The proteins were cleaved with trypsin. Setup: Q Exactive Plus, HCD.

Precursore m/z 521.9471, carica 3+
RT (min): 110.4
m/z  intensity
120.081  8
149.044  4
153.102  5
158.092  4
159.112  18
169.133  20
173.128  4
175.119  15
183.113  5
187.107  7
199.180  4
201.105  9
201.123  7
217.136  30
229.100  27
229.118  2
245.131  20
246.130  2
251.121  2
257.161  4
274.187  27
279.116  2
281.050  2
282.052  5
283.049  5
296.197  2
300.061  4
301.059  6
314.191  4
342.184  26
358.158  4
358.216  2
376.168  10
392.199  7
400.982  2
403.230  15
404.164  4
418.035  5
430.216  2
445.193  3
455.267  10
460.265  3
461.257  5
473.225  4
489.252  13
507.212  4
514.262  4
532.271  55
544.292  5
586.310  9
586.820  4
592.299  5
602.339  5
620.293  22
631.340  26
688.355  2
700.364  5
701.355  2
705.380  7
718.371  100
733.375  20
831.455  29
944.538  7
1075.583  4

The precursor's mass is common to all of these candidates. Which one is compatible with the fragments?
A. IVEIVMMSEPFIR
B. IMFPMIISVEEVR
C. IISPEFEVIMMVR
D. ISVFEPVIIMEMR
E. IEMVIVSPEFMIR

IMFPMIISVEEVR, candidate B.

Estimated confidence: near certain
Fragment assignments: y6 (718.37) | y4 (532.27) | a2 (217.14) | y7 (831.46) | y2 (274.19) | int PM (229.10) | y5 (631.34) | int PMI (342.18) | b5 (620.29) | b2 (245.13) | b6 (733.38) | int SV-CO (159.11) | y1 (175.12) | y3 (403.23) | b4 (489.25) | int PMII (455.27) | int MFP (376.17) | int PM-CO (201.11) | F immonium (120.08) | int IS (201.12) | y8 (944.54) | b3 (392.20) | a6 (705.38) | int SV (187.11) | int IS-H2O (183.11) | y6-H2O (700.36) | a5 (592.30) | a4 (461.26) | int IS-CO (173.13) | y9 (1075.58) | y1-NH3 (158.09) | y4-H2O (514.26) | y2-NH3 (257.16) | y10 2+ (586.82) | int MFPM (507.21) | int VEE (358.16) | int SVEE (445.19) | int VE (229.12) | int MF (279.12) | int MF-CO (251.12) | int MII (358.22)